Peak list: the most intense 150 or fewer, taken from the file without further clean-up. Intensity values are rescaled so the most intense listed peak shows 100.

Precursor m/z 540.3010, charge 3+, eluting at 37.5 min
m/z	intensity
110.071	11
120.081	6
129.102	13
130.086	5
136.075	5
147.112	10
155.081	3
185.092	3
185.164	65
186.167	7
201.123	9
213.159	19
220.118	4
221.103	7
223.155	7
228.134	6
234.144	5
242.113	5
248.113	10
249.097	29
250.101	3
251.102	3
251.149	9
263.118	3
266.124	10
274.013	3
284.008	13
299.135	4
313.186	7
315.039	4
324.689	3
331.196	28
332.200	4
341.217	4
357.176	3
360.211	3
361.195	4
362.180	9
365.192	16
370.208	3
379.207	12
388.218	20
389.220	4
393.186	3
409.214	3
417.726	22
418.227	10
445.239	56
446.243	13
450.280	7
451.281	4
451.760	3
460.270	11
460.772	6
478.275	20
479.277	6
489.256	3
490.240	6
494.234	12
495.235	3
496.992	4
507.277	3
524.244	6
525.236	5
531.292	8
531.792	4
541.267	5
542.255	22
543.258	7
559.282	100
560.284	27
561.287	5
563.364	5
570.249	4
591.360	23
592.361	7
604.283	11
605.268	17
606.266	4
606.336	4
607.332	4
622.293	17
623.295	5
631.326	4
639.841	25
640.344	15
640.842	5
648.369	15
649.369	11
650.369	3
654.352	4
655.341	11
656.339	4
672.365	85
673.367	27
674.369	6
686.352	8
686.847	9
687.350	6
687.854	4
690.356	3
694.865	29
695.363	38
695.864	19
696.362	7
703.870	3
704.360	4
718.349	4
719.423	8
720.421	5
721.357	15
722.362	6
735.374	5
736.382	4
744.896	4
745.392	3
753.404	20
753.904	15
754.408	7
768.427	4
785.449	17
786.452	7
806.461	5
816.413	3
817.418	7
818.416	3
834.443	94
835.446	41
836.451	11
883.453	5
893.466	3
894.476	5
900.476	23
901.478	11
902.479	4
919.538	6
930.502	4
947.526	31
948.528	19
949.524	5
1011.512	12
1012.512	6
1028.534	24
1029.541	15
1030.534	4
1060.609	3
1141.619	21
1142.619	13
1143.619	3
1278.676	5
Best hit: IVQHIQDILNGGPSK 99%
Molecular formula: C71H119N21O22; Calculated monoisotopic mass: 1617.8839 Da; Mass error: -1.7 ppm; Explained intensity: 80%; Bond coverage: 14 of 14; Stretches of unproven order: none
What each peak is: 147.112 is y1+, 234.144 is y2+, 331.196 is y3+, 388.218 is y4+, 445.239 is y5+, 559.282 is y6+, 672.365 is y7+, 785.449 is y8+, 900.476 is y9+, 1028.534 is y10+, 1141.619 is y11+, 1278.676 is y12+, 639.841 is y12++, 703.870 is y13++, 753.404 is y14++, 213.159 is b2+, 341.217 is b3+, 478.275 is b4+, 591.360 is b5+, 719.423 is b6+, 360.211 is b6++, 834.443 is b7+, 417.726 is b7++, 947.526 is b8+, 1060.609 is b9+, 129.102 is y1-H2O+, 130.086 is y1-NH3+, 313.186 is y3-H2O+, 370.208 is y4-H2O+, 542.255 is y6-NH3+, 654.352 is y7-H2O+, 655.341 is y7-NH3+, 768.427 is y8-NH3+, 883.453 is y9-NH3+, 1011.512 is y10-NH3+, 631.326 is y12-NH3++, 694.865 is y13-H2O++, 695.363 is y13-NH3++, 744.896 is y14-NH3++, 460.270 is b4-H2O+, 817.418 is b7-NH3+, 409.214 is b7-NH3++, 930.502 is b8-NH3+, 607.332 is b11-H2O++, 185.164 is a2+, 450.280 is a4+, 563.364 is a5+, 919.538 is a8+, 155.081 is int(GP), 185.092 is int(PS), 223.155 is int(HI-CO), 228.134 is int(VQ), 242.113 is int(GPS), 251.149 is int(HI), 266.124 is int(QH), 299.135 is int(GGPS), 357.176 is int(IQD), 365.192 is int(VQH), 379.207 is int(QHI), 494.234 is int(HIQD), 110.071 is imm H, 186.167 is a2+ iso1, 332.200 is y3+ iso1, 389.220 is y4+ iso1, 418.227 is b7++ iso1, 446.243 is y5+ iso1, 451.281 is a4+ iso1, 479.277 is b4+ iso1, 495.235 is int(HIQD) iso1, 543.258 is y6-NH3+ iso1, 560.284 is y6+ iso1, 561.287 is y6+ iso2, 592.361 is b5+ iso1, 640.344 is y12++ iso1, 640.842 is y12++ iso2, 656.339 is y7-NH3+ iso1, 673.367 is y7+ iso1, 674.369 is y7+ iso2, 695.864 is y13-NH3++ iso1, 696.362 is y13-NH3++ iso2, 720.421 is b6+ iso1, 745.392 is y14-NH3++ iso1, 753.904 is y14++ iso1, 754.408 is y14++ iso2, 786.452 is y8+ iso1, 818.416 is b7-NH3+ iso1, 835.446 is b7+ iso1, 836.451 is b7+ iso2, 901.478 is y9+ iso1, 902.479 is y9+ iso2, 948.528 is b8+ iso1, 949.524 is b8+ iso2, 1012.512 is y10-NH3+ iso1, 1029.541 is y10+ iso1, 1142.619 is y11+ iso1, 1143.619 is y11+ iso2

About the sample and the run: Sample source (organism): Homo sapiens. Fragmentation was done with HCD.